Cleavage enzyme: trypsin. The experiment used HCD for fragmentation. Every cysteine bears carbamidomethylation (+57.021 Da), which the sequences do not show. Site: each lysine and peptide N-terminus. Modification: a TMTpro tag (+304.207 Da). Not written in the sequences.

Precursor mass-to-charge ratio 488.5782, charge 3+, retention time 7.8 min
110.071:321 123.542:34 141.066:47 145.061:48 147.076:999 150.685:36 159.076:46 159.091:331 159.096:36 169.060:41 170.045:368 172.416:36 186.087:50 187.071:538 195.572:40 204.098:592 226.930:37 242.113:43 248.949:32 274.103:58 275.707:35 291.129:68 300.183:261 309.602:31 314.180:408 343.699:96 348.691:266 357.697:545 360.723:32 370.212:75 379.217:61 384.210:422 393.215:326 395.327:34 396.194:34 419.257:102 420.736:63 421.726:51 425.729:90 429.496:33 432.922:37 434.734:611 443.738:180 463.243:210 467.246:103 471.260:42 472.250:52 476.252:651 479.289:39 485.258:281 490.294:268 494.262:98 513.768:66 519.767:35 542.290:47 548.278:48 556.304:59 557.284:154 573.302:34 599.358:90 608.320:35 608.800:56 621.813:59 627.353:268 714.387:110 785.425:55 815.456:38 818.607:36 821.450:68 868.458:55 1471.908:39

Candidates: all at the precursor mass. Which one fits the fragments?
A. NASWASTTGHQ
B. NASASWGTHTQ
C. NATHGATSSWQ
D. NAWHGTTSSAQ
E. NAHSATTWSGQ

NAHSATTWSGQ, candidate E. Tally of matched b and y ions: 3 for A, 4 for B, 5 for C, 3 for D and 13 for E.

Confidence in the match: confident, 99%
Marked peaks: 110.071 imm H, 141.066 int(SA-H2O), 145.061 int(SG), 147.076 y1, 159.076 int(SA), 159.091 imm W, 186.087 y2-H2O, 187.071 y2-NH3, 204.098 y2, 274.103 y3-NH3, 291.129 y3, 314.180 b3^2, 348.691 b4-H2O^2, 357.697 b4^2, 384.210 b5-H2O^2, 393.215 b5^2, 419.257 b1, 434.734 b6-H2O^2, 443.738 b6^2, 485.258 b7-H2O^2, 490.294 b2, 494.262 b7^2, 599.358 a3, 621.813 b9-H2O^2, 627.353 b3, 714.387 b4, 785.425 b5, 868.458 b6-H2O